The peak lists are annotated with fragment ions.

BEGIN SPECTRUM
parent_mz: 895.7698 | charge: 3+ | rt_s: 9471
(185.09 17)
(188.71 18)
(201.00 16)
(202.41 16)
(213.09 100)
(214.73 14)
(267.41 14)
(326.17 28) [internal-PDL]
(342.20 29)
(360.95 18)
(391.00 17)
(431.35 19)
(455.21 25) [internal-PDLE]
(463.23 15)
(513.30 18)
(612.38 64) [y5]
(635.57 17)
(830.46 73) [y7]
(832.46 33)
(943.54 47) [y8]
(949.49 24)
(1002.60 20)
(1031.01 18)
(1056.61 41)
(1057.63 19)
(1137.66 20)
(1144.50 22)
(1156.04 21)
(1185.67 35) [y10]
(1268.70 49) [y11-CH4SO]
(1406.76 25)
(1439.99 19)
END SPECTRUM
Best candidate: GNPDLEYALDQHM[Oxidation]ELISMPQLVR (tentative, 60%)
Neutral mass: 2684.288 Da

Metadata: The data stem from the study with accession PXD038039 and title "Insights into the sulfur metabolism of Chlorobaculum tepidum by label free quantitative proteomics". Sample origin: Chlorobaculum tepidum TLS. Sample conditions: material: whole cell lysate; time: 40 hours post incubation. Cleavage enzyme: trypsin. Fragment ions were generated by HCD.